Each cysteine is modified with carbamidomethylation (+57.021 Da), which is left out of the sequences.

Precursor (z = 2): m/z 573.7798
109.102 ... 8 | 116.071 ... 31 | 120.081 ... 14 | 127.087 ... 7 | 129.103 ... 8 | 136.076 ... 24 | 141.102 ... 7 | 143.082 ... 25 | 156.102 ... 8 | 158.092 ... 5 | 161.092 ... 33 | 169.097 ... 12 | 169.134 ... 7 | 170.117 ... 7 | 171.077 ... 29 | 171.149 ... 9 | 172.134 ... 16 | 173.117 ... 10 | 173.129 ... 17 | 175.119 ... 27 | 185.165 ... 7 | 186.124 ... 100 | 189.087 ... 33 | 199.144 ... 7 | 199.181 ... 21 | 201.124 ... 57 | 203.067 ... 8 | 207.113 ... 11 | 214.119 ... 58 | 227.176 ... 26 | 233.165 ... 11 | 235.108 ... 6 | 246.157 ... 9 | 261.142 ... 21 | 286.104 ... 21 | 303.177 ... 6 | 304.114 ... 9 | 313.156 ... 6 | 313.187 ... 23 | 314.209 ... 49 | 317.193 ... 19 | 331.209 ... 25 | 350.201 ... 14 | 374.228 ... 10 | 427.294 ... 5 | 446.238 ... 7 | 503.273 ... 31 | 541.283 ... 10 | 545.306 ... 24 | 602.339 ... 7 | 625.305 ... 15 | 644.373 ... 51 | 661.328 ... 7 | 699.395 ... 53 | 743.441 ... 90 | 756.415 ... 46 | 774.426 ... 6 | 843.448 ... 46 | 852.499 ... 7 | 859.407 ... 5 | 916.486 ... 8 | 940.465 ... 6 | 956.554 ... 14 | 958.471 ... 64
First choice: STDSGPVWAAR (confident)
Formula: C49H75N15O17
Monoisotopic mass: 1145.5465 Da
Matched intensity: 33%
Protein: Cytochrome P450 1A2 (CYP1A2, P05177)
Protein's organism: Homo sapiens
Neutral mass: 1145.545 Da
Ion assignments: 158.092 (y1-17); 161.092 (a2); 171.077 (b2-18); 175.119 (y1); 189.087 (b2); 246.157 (y2); 286.104 (b3-18); 304.114 (b3); 317.193 (y3); 350.201 (y6^2); 503.273 (y4); 602.339 (y5); 699.395 (y6); 756.415 (y7); 843.448 (y8); 940.465 (y9-18); 958.471 (y9)

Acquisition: The sample originates from Homo sapiens. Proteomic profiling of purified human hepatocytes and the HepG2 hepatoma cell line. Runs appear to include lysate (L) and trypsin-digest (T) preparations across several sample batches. Sample details: method: Q Exactive, LC-MS/MS. Ion dissociation was performed by HCD.